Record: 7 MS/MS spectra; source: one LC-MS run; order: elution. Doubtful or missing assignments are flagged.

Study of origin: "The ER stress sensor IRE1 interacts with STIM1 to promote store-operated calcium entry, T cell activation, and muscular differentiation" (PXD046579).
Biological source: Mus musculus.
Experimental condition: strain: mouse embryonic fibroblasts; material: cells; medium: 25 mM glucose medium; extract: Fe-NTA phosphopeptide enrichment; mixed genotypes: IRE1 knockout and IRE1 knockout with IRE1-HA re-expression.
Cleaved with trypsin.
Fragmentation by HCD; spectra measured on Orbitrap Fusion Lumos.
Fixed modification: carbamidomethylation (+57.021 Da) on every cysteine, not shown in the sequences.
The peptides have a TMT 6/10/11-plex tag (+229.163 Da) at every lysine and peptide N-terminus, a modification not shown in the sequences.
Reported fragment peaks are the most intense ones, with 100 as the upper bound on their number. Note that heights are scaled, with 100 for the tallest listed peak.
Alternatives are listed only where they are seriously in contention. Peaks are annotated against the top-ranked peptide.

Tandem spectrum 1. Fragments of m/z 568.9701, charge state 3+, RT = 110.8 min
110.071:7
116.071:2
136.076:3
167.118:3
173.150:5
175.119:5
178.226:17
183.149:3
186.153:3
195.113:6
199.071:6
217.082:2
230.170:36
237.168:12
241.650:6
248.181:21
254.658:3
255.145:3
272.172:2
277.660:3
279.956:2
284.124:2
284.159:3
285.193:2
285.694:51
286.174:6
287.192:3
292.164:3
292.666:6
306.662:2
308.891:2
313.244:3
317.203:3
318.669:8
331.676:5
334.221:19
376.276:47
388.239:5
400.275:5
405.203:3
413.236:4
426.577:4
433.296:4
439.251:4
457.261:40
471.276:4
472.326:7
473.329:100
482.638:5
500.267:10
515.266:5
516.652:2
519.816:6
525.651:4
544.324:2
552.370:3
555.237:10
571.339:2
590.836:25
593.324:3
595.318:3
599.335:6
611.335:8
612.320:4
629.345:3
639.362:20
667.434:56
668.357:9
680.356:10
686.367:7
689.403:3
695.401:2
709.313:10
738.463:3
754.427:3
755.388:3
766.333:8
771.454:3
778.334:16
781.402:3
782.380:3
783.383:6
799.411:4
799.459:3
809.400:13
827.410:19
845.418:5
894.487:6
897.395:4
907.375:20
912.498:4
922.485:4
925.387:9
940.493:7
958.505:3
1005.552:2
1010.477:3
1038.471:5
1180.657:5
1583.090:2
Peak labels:
| m/z | ion |
|---|---|
| 376.28 | y1 |
| 473.33 | y2 |
| 237.17 | y2 2+ |
| 285.69 | y3 2+ |
| 667.43 | y4 |
| 334.22 | y4 2+ |
| 287.19 | b1 |
| 388.24 | b2 |
| 555.24 | b3 |
| 709.31 | b5 |
| 925.39 | b7 |
| 1038.47 | b8 |
| 552.37 | y3-H2O |
| 457.26 | b3-H3PO4 |
| 611.34 | b5-H3PO4 |
| 778.33 | b6-H2O |
| 827.41 | b7-H3PO4 |
| 907.38 | b7-H2O |
| 940.49 | b8-H3PO4 |
| 897.40 | a7 |
| 1010.48 | a8 |
| 167.12 | internal PP-CO |
| 195.11 | internal PP |
| 199.07 | internal SE-H2O |
| 217.08 | internal SE |
| 292.16 | internal PPP |
| 230.17 | tag ion |
Candidate: GTS[Phospho]PGSELPPPK, probability 0.99
PTMs: phosphorylation on S3
Protein: Protein PRRC2A (Prrc2a, Q7TSC1)

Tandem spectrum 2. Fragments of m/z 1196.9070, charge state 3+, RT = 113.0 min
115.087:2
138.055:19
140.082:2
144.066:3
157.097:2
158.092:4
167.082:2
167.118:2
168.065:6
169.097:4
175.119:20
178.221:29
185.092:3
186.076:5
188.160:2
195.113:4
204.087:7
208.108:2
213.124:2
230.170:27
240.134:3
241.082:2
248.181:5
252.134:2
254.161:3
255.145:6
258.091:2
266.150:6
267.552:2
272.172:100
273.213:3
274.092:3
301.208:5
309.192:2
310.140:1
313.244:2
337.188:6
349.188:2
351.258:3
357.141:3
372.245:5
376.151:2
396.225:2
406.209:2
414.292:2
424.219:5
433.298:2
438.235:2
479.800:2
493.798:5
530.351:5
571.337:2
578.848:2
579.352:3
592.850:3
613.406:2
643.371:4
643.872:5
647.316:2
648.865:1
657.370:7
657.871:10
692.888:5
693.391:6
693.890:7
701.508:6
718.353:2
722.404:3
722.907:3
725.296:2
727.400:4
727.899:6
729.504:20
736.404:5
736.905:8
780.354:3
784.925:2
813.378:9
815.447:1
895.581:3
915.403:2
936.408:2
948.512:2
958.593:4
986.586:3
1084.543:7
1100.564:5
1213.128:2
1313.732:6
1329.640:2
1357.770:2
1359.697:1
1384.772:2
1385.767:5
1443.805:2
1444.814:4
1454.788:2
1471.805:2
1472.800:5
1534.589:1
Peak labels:
| m/z | ion |
|---|---|
| 175.12 | y1 |
| 272.17 | y2 |
| 647.32 | y5 |
| 718.35 | y6 |
| 1084.54 | y10 |
| 301.21 | b1 |
| 372.25 | b2 |
| 729.50 | b3 |
| 986.59 | b5 |
| 493.80 | b5 2+ |
| 592.85 | b7 2+ |
| 1313.73 | b8 |
| 657.37 | b8 2+ |
| 1384.77 | b9 |
| 692.89 | b9 2+ |
| 1471.81 | b10 |
| 736.40 | b10 2+ |
| 784.93 | b11 2+ |
| 158.09 | y1-NH3 |
| 254.16 | y2-H2O |
| 255.15 | y2-NH3 |
| 727.40 | b10-H2O 2+ |
| 273.21 | a1 |
| 701.51 | a3 |
| 958.59 | a5 |
| 1443.81 | a10 |
| 157.10 | internal SP-CO |
| 167.08 | internal SP-H2O |
| 167.12 | internal PP-CO |
| 169.10 | internal PA |
| 185.09 | internal SP |
| 195.11 | internal PP |
| 240.13 | internal PAA |
| 258.09 | internal PC |
| 266.15 | internal PPA |
| 337.19 | internal PPAA |
| 357.14 | internal PSGD |
| 376.15 | internal PYD |
| 424.22 | internal PPAAS |
| 438.24 | internal PPATA |
| 230.17 | tag ion |
| 657.87 | b8 2+ iso1 |
| 693.39 | b9 2+ iso1 |
| 693.89 | b9 2+ iso2 |
| 727.90 | b10-H2O 2+ iso1 |
| 736.91 | b10 2+ iso1 |
Candidate: AAKPCPTEASPPAASPSGDSS[Phospho]PPATAPYDPR, probability 0.50; alternatively AAKPCPTEASPPAAS[Phospho]PSGDSSPPATAPYDPR, probability 0.15; alternatively AAKPCPTEASPPAASPSGDS[Phospho]SPPATAPYDPR, probability 0.15; alternatively AAKPCPTEASPPAASPS[Phospho]GDSSPPATAPYDPR, probability 0.05
Protein: Zinc finger CCCH domain-containing protein 4 (Zc3h4, Q6ZPZ3)

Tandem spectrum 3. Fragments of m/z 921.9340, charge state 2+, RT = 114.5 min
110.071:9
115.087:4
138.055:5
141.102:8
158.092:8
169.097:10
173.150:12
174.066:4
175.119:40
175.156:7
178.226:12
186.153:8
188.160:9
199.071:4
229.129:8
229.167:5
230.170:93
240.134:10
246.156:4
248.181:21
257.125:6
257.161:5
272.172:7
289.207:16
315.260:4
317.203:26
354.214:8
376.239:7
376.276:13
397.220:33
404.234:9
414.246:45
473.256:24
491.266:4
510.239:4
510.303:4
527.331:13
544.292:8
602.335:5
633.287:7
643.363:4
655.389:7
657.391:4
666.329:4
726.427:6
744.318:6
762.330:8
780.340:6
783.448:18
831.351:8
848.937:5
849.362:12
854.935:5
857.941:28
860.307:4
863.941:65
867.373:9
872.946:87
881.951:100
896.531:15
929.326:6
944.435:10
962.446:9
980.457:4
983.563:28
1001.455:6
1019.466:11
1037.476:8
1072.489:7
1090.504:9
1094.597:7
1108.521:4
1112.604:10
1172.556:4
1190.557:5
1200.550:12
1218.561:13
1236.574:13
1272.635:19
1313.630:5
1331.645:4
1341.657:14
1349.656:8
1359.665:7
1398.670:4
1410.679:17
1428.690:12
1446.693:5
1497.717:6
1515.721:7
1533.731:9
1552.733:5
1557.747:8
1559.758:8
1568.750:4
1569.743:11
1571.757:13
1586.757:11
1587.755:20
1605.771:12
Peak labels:
| m/z | ion |
|---|---|
| 175.12 | y1 |
| 246.16 | y2 |
| 414.25 | y4 |
| 527.33 | y5 |
| 655.39 | y6 |
| 726.43 | y7 |
| 783.45 | y8 |
| 896.53 | y9 |
| 983.56 | y10 |
| 1112.60 | y11 |
| 1272.64 | y12 |
| 317.20 | b1 |
| 404.23 | b2 |
| 860.31 | b5 |
| 158.09 | y1-NH3 |
| 229.13 | y2-NH3 |
| 397.22 | y4-NH3 |
| 510.30 | y5-NH3 |
| 1094.60 | y11-H2O |
| 1341.66 | y13-H3PO4 |
| 473.26 | b3-H3PO4 |
| 633.29 | b4-H3PO4 |
| 762.33 | b5-H3PO4 |
| 849.36 | b6-H3PO4 |
| 929.33 | b6-H2O |
| 962.45 | b7-H3PO4 |
| 1019.47 | b8-H3PO4 |
| 1090.50 | b9-H3PO4 |
| 1218.56 | b10-H3PO4 |
| 1331.65 | b11-H3PO4 |
| 1428.69 | b12-H3PO4 |
| 289.21 | a1 |
| 376.24 | a2 |
| 872.95 | precursor-H3PO4 2+ |
| 141.10 | internal PA-CO |
| 169.10 | internal PA |
| 240.13 | internal PAA |
| 257.13 | internal GAQ |
| 230.17 | tag ion |
Candidate: SSS[Phospho]CESLGAQLPAAR, probability 0.95
PTMs: phosphorylation on S3
Protein: Phosphatidylinositol-3,5-bisphosphate 3-phosphatase MTMR2 (Mtmr2, Q9Z2D1)

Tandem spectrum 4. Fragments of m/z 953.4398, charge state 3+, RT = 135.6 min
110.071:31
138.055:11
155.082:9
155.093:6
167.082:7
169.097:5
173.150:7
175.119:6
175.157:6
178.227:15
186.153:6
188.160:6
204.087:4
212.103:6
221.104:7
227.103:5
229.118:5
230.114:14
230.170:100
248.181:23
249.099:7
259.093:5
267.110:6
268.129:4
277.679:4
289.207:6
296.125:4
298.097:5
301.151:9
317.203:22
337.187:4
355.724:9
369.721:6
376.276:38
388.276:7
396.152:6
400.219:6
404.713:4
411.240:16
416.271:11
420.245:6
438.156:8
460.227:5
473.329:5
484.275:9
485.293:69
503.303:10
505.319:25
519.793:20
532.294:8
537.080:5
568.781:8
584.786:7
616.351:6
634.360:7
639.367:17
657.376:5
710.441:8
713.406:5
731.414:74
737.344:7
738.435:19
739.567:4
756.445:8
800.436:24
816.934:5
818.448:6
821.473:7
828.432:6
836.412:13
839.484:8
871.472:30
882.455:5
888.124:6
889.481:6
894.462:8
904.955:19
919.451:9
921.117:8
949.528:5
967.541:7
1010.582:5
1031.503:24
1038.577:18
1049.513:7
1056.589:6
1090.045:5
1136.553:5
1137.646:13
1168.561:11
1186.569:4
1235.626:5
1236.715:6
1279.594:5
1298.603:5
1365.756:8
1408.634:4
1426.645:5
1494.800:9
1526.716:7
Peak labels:
| m/z | ion |
|---|---|
| 376.28 | y1 |
| 505.32 | y2 |
| 634.36 | y3 |
| 731.41 | y4 |
| 317.20 | b1 |
| 416.27 | b2 |
| 737.34 | b5 |
| 836.41 | b6 |
| 1136.55 | b9 |
| 1235.63 | b10 |
| 616.35 | y3-H2O |
| 713.41 | y4-H2O |
| 800.44 | y5-H3PO4 |
| 871.47 | y6-H3PO4 |
| 1031.50 | y7-H3PO4 |
| 1168.56 | y8-H3PO4 |
| 584.79 | y8-H3PO4 2+ |
| 1426.65 | y10-H3PO4 |
| 485.29 | b3-H3PO4 |
| 639.37 | b5-H3PO4 |
| 738.44 | b6-H3PO4 |
| 839.48 | b7-H3PO4 |
| 919.45 | b7-H2O |
| 967.54 | b8-H3PO4 |
| 1038.58 | b9-H3PO4 |
| 1137.65 | b10-H3PO4 |
| 1236.72 | b11-H3PO4 |
| 1365.76 | b12-H3PO4 |
| 1494.80 | b13-H3PO4 |
| 289.21 | a1 |
| 388.28 | a2 |
| 155.08 | internal PG |
| 212.10 | internal TQ-H2O |
| 227.10 | internal PE |
| 229.12 | internal VE |
| 230.11 | internal TQ |
| 249.10 | internal EH-H2O |
| 259.09 | internal EE |
| 267.11 | internal EH |
| 298.10 | internal HC |
| 301.15 | internal TQA |
| 396.15 | internal EEH |
| 400.22 | internal VTQA |
| 110.07 | imm(H) |
| 230.17 | tag ion |
Candidate: SVS[Phospho]PGVTQAVVEEHCAS[Phospho]PEEK, probability 0.99
PTMs: phosphorylation on S3 and phosphorylation on S17
Protein: Microtubule-associated protein 1B (Map1b, P14873)

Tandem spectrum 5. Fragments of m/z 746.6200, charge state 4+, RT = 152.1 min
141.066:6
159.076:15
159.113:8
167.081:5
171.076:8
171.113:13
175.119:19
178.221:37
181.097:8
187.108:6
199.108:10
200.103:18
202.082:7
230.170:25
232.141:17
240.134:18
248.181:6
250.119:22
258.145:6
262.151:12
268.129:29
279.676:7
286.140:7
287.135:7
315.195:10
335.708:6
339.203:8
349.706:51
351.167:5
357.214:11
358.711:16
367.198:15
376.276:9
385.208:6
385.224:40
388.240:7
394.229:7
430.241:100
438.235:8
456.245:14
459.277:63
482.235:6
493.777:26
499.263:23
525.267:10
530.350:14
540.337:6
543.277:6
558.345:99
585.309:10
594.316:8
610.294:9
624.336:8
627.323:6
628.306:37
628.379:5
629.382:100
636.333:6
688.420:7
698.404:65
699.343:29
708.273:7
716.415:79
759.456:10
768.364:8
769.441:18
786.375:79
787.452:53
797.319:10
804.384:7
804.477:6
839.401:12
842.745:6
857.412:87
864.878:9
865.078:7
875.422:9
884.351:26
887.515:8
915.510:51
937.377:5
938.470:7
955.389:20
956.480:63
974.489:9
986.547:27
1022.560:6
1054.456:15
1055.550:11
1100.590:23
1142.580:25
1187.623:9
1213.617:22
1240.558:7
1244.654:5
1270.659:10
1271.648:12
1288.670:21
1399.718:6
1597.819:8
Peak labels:
| m/z | ion |
|---|---|
| 175.12 | y1 |
| 262.15 | y2 |
| 430.24 | y4 |
| 797.32 | y7 |
| 884.35 | y8 |
| 955.39 | y9 |
| 1054.46 | y10 |
| 1240.56 | y12 |
| 388.24 | b2 |
| 459.28 | b3 |
| 558.35 | b4 |
| 629.38 | b5 |
| 716.42 | b6 |
| 787.45 | b7 |
| 915.51 | b8 |
| 986.55 | b9 |
| 1100.59 | b10 |
| 1187.62 | b11 |
| 1288.67 | b12 |
| 499.26 | y5-H3PO4 |
| 628.31 | y6-H3PO4 |
| 708.27 | y6-H2O |
| 699.34 | y7-H3PO4 |
| 786.38 | y8-H3PO4 |
| 857.41 | y9-H3PO4 |
| 937.38 | y9-H2O |
| 956.48 | y10-H3PO4 |
| 1055.55 | y11-H3PO4 |
| 1142.58 | y12-H3PO4 |
| 1213.62 | y13-H3PO4 |
| 1399.72 | y15-H3PO4 |
| 1597.82 | y17-H3PO4 |
| 839.40 | y17-H2O 2+ |
| 540.34 | b4-H2O |
| 698.40 | b6-H2O |
| 769.44 | b7-H2O |
| 1270.66 | b12-H2O |
| 1271.65 | b12-NH3 |
| 530.35 | a4 |
| 688.42 | a6 |
| 759.46 | a7 |
| 887.52 | a8 |
| 141.07 | internal AS-H2O |
| 159.08 | internal AS |
| 159.11 | internal SV-CO |
| 171.11 | internal AV |
| 181.10 | internal TP-H2O |
| 187.11 | internal SV |
| 199.11 | internal TP |
| 200.10 | internal AQ |
| 202.08 | internal NS |
| 240.13 | internal VAS-H2O |
| 258.15 | internal VAS |
| 268.13 | internal STP-H2O |
| 286.14 | internal STP |
| 287.14 | internal SAQ |
| 357.21 | internal VASV |
| 385.21 | internal PTSV |
| 456.25 | internal PTSVA |
| 543.28 | internal PTSVAS |
| 230.17 | tag ion |
Candidate: GTAVASAQANSTPTSVASVVASAES[Phospho]PASR, probability 0.99
PTMs: phosphorylation on S25
Protein: Transcriptional repressor p66 alpha (Gatad2a, Q8CHY6)

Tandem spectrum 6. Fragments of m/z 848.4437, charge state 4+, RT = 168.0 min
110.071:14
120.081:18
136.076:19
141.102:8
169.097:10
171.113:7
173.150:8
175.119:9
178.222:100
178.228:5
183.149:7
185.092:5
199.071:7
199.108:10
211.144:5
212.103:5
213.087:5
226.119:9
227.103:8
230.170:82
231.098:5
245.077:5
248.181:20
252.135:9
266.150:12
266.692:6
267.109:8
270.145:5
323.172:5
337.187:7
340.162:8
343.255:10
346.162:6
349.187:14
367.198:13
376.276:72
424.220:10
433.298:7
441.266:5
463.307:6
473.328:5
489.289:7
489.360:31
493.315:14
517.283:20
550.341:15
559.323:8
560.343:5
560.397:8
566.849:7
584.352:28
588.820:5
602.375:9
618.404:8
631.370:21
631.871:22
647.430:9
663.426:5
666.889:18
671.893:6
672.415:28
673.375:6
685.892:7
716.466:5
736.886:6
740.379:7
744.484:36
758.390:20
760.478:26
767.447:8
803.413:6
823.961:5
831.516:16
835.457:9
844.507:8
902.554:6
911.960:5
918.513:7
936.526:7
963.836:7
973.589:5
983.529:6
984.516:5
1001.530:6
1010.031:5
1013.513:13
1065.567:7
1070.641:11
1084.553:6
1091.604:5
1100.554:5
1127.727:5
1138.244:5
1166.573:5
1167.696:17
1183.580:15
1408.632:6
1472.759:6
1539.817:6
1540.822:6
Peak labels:
| m/z | ion |
|---|---|
| 376.28 | y1 |
| 489.36 | y2 |
| 560.40 | y3 |
| 647.43 | y4 |
| 744.48 | y5 |
| 831.52 | y6 |
| 902.55 | y7 |
| 973.59 | y8 |
| 1070.64 | y9 |
| 1167.70 | y10 |
| 584.35 | y10 2+ |
| 767.45 | y14 2+ |
| 517.28 | b3 |
| 758.39 | b6 |
| 1013.51 | b9 |
| 1100.55 | b10 |
| 740.38 | b6-H2O |
| 1183.58 | b11-H3PO4 |
| 489.29 | a3 |
| 252.14 | internal PAT-H2O |
| 266.15 | internal PPA |
| 270.15 | internal PAT |
| 337.19 | internal PPAA |
| 367.20 | internal PATP |
| 424.22 | internal PPAAS |
| 230.17 | tag ion |
Candidate: SAEPGSPGTST[Phospho]PPLPATPPATPPAASPSALK, probability 0.45; alternatively SAEPGSPGTSTPPLPAT[Phospho]PPATPPAASPSALK, probability 0.40; alternatively SAEPGSPGTS[Phospho]TPPLPATPPATPPAASPSALK, probability 0.10
Protein: DNA replication factor Cdt1 (Cdt1, Q8R4E9)

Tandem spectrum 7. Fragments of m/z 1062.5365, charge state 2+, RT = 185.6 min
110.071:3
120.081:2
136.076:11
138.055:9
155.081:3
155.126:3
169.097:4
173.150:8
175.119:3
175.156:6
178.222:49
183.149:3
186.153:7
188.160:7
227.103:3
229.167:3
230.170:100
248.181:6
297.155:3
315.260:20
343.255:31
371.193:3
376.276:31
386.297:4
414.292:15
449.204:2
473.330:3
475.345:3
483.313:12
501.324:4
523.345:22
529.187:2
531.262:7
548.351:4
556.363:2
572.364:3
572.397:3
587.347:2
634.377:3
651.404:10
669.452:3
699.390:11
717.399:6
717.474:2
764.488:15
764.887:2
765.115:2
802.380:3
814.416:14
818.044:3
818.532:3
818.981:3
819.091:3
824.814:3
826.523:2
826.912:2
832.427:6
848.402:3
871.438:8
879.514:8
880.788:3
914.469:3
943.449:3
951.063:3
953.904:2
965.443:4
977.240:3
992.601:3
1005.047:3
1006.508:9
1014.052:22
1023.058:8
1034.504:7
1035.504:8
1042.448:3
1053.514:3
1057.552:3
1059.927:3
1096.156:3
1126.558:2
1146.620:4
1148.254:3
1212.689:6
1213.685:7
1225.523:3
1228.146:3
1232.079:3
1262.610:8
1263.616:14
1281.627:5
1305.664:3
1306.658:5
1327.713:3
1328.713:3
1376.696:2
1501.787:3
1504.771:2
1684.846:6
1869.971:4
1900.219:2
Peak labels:
| m/z | ion |
|---|---|
| 376.28 | y1 |
| 523.35 | y2 |
| 651.40 | y3 |
| 764.49 | y4 |
| 879.51 | y5 |
| 992.60 | y6 |
| 1212.69 | y8 |
| 1327.71 | y9 |
| 343.26 | b1 |
| 414.29 | b2 |
| 501.32 | b3 |
| 634.38 | y3-NH3 |
| 483.31 | b3-H2O |
| 699.39 | b5-H3PO4 |
| 814.42 | b6-H3PO4 |
| 871.44 | b7-H3PO4 |
| 1034.50 | b8-H3PO4 |
| 1262.61 | b10-H3PO4 |
| 315.26 | a1 |
| 386.30 | a2 |
| 473.33 | a3 |
| 449.20 | internal DGYI |
| 120.08 | imm(F) |
| 136.08 | imm(Y) |
| 230.17 | tag ion |
| 1035.50 | b8-H3PO4 iso1 |
| 1213.69 | y8 iso1 |
| 1328.71 | y9 iso1 |
Candidate: LAST[Phospho]DDGYIDLQFK, probability 0.85; alternatively LAS[Phospho]TDDGYIDLQFK, probability 0.15
PTMs: phosphorylation on T4
Protein: Transmembrane protein 230 (Tmem230, Q8CIB6)